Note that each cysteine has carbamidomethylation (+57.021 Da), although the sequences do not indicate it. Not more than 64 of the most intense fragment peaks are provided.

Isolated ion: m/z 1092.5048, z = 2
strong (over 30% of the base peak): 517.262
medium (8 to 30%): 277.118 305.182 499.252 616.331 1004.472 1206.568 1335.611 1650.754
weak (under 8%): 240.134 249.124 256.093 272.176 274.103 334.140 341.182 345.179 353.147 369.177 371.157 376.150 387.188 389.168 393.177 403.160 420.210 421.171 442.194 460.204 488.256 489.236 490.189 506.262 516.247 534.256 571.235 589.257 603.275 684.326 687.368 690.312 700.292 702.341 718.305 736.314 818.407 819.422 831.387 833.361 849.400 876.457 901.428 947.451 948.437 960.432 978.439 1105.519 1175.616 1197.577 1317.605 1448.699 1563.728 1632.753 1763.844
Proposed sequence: FEGSLSDLETTGEMAVPDGTK (0.99)
Chemical formula: C92H146N22O37S
Calculated monoisotopic mass: 2182.9940 Da
Explained intensity: 86%
Bond coverage: 17 of 20
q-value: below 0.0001
From protein: DUF2125 domain-containing protein (Pden_2686, A1B5H9)
Location: 205-225
Observed mass: 2182.995 Da
Peak assignments:
a2	249.124
int(EGS-H2O)	256.093
int(EGS)	274.103
b2	277.118
y3	305.182
b3	334.140
int(GSLS)	345.179
int(VPDG)	369.177
int(PDGT)	371.157
int(EGSL)	387.188
int(ETTG)	389.168
a4	393.177
b4-H2O	403.160
y4	420.210
b4	421.171
y5-H2O	499.252
a5	506.262
b5-H2O	516.247
y5	517.262
b5	534.256
b6-H2O	603.275
y6	616.331
y7	687.368
b7-H2O	718.305
b7	736.314
y8	818.407
b8-H2O	831.387
b8	849.400
y9	947.451
b9-H2O	960.432
b9	978.439
y10	1004.472
y11	1105.519
y12	1206.568
y13-H2O	1317.605
y13	1335.611
y14	1448.699
y15	1563.728
y16-H2O	1632.753
y16	1650.754
y17	1763.844

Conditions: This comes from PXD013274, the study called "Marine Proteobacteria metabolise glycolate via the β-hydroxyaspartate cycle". Taxonomy: Paracoccus denitrificans PD1222. Recorded for this sample: strain: PD1222; material: cells; time: mid-exponential phase; extract: SDS lysate, tryptic peptides (SP3). Protease for the digest: trypsin. Instrument: Q Exactive.